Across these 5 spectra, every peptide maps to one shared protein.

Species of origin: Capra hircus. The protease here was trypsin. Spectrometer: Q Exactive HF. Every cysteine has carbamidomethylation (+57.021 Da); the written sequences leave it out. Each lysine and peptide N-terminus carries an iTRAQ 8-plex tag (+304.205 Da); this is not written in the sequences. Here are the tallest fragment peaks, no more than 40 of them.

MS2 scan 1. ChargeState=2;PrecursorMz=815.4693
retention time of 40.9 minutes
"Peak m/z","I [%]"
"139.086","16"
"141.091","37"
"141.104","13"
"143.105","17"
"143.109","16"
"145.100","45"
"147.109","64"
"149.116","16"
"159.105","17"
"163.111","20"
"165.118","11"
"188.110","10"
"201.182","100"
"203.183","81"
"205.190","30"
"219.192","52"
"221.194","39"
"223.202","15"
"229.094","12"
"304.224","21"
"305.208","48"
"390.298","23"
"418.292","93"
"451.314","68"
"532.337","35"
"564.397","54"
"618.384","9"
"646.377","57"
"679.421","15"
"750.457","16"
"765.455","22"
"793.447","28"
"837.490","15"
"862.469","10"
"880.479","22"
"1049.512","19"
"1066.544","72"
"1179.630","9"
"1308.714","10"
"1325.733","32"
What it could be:
1) INNFSADIK (prob. 99%)
Interpreted peaks: whole tag at 305.208, a1 at 390.298, b1 at 418.292, y1 at 451.314, b2 at 532.337, y2 at 564.397, a3 at 618.384, b3 at 646.377, y3 at 679.421, y4 at 750.457, b4 at 793.447, y5 at 837.490, b5-H2O at 862.469, b5 at 880.479, b7-NH3 at 1049.512, b7 at 1066.544, b8 at 1179.630

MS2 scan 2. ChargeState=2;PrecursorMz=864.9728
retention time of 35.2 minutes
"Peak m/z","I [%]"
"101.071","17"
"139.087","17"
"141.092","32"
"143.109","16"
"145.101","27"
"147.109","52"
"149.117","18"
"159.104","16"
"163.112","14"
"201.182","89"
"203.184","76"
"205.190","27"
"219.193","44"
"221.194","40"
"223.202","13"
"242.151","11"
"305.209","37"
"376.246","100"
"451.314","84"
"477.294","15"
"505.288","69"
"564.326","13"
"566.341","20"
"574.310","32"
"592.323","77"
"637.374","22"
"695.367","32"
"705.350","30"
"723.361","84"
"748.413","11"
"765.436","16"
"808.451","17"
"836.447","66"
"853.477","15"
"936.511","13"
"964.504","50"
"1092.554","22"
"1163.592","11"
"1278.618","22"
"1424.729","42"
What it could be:
1) AESMLQQADK (prob. 99%)
Interpreted peaks: imm. Q at 101.071, whole tag at 305.209, b1 at 376.246, y1 at 451.314, a2 at 477.294, b2 at 505.288, a3 at 564.326, y2 at 566.341, b3-H2O at 574.310, b3 at 592.323, y3 at 637.374, a4 at 695.367, b4-H2O at 705.350, b4 at 723.361, y4-NH3 at 748.413, y4 at 765.436, a5 at 808.451, b5 at 836.447, b6 at 964.504, b7 at 1092.554, b8 at 1163.592, b9 at 1278.618

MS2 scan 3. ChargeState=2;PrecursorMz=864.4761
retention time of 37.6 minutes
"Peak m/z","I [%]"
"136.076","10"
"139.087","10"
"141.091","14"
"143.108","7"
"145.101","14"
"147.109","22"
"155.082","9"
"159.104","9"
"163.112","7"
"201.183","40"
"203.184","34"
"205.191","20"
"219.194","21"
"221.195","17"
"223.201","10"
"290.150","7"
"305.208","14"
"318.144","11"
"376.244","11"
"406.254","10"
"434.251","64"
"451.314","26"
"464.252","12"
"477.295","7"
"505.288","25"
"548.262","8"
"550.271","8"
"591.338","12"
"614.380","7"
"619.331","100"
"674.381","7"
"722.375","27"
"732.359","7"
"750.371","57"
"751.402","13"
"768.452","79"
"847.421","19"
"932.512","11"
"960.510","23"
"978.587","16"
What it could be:
1) EANMPLPGYK (prob. 99%)
Interpreted peaks: imm. Y at 136.076, internal PG at 155.082, whole tag at 305.208, internal PGY at 318.144, a1 at 406.254, b1 at 434.251, y1 at 451.314, a2 at 477.295, b2 at 505.288, a3 at 591.338, y2 at 614.380, b3 at 619.331, a4 at 722.375, b4-H2O at 732.359, b4 at 750.371, y4 at 768.452, b5 at 847.421, a6 at 932.512, b6 at 960.510, y6 at 978.587

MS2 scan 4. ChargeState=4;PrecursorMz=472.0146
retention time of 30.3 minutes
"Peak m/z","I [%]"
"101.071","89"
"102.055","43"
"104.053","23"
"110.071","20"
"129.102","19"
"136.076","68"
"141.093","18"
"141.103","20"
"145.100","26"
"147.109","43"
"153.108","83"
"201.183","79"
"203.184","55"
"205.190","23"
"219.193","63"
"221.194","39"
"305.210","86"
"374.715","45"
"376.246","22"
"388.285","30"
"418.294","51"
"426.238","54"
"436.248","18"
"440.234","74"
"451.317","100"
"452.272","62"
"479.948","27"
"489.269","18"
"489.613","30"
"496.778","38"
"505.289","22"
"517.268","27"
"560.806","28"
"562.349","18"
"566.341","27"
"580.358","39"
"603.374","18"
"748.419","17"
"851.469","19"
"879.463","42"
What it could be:
1) RAESMLQQADK (prob. 99%)
Interpreted peaks: imm. Q at 101.071, imm. E at 102.055, imm. M at 104.053, whole tag at 305.210, b4^2 at 374.715, b5^2 at 440.234, y1 at 451.317, b6^2 at 496.778, b7^2 at 560.806, y2 at 566.341, b4 at 748.419, a5 at 851.469, b5 at 879.463

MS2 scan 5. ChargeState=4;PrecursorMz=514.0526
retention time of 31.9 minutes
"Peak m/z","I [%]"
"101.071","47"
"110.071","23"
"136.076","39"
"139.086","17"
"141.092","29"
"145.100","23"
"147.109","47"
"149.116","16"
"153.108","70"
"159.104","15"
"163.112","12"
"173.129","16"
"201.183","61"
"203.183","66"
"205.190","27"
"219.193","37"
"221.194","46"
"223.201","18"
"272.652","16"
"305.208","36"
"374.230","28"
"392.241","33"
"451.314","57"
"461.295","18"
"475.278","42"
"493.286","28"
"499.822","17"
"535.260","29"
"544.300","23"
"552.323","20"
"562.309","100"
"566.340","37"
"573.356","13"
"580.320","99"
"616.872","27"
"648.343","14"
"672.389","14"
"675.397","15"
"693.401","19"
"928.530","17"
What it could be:
1) STSIQSFKDK (prob. 99%)
Interpreted peaks: imm. Q at 101.071, whole tag at 305.208, b1 at 392.241, y1 at 451.314, b2-H2O at 475.278, b2 at 493.286, y3^2 at 499.822, a3 at 552.323, b3-H2O at 562.309, y2 at 566.340, y4^2 at 573.356, b3 at 580.320, y5^2 at 616.872, y6-NH3^2 at 672.389, b4-H2O at 675.397, b4 at 693.401

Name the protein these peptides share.
Plastin-3 (PLS3, A0A452F6N4).

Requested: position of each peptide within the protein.
EANMPLPGYK (43-52), INNFSADIK (289-297), RAESMLQQADK (345-355), AESMLQQADK (346-355), STSIQSFKDK (547-556).

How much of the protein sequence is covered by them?
Residues covered: 40; residues in the protein: 639; coverage: 6%.